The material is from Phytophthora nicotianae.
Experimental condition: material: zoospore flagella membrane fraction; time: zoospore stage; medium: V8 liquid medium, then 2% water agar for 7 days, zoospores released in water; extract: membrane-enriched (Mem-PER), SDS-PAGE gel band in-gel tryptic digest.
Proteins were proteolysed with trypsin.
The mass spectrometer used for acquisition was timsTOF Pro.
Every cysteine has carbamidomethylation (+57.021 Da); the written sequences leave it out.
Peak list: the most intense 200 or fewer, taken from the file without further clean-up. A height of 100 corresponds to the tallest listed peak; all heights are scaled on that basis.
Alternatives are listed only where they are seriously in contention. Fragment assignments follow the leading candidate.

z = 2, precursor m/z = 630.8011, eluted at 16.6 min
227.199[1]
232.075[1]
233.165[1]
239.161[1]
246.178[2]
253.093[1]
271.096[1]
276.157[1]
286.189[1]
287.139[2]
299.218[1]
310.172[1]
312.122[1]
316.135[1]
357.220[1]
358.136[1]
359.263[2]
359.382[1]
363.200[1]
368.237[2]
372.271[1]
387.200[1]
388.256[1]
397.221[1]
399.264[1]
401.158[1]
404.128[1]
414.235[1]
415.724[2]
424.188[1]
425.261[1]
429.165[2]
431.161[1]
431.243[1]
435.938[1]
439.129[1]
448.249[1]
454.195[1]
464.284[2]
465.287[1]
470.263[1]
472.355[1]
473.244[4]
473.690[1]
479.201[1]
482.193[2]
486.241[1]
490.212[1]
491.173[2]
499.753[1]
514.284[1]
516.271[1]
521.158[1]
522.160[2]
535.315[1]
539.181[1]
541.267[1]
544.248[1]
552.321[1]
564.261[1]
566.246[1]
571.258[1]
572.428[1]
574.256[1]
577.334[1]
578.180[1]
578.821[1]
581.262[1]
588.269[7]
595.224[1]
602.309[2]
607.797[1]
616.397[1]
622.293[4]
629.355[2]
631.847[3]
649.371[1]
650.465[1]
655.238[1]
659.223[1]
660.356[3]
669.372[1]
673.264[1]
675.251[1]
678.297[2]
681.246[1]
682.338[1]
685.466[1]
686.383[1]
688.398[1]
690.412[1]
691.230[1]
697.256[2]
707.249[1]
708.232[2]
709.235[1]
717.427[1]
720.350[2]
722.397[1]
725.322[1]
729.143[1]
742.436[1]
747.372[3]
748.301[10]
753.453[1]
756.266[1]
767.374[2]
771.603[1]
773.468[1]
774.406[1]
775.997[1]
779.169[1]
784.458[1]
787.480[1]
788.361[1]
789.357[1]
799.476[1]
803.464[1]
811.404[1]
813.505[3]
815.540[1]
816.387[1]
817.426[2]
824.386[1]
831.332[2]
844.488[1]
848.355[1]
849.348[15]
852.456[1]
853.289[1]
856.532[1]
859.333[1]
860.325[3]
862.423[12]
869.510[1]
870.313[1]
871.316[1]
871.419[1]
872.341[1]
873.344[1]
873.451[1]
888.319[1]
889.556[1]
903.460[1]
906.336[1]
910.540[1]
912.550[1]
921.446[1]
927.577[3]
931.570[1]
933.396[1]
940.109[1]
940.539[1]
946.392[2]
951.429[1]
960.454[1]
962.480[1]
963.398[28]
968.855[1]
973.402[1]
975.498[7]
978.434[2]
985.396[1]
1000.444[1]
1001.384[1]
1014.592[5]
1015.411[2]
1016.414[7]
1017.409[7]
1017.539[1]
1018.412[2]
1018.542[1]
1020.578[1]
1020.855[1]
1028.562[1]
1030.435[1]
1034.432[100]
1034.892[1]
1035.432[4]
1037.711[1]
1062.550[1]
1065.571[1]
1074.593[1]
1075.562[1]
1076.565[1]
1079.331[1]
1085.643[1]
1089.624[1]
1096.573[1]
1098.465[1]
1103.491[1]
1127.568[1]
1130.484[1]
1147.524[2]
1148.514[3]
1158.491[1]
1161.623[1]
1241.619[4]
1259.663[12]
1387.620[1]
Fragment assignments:
- 1034.432: y8
- 963.398: y7
- 849.348: y6
- 748.301: y5
- 1016.414: y8-H2O
- 1017.409: y8-H2O+i
- 588.269: y4
- 622.293: precursor-NH3²⁺
- 473.244: y3
- 1035.432: y8+i
- 1147.524: y9
- 287.139: int ANT
- 831.332: y6-H2O
- 482.193: y7²⁺
- 1018.412: y8-H2O+2i
- 1130.484: y9-NH3
- 310.172: y2
- 951.429: b8
- 473.690: y7-NH3²⁺
- 439.129: int CN(deam)Y
- 788.361: b7
- 574.256: y9²⁺
Peptide: LIANTCN(deam)YYK
Assignment confidence: 0.99
Mods: deamidation on N7 | Molecular formula: C56H85N13O18S | Mass error: +1.6 ppm | Intensity explained: 47% | Bond coverage: 8 of 9 | Taxon: Phytophthora nicotianae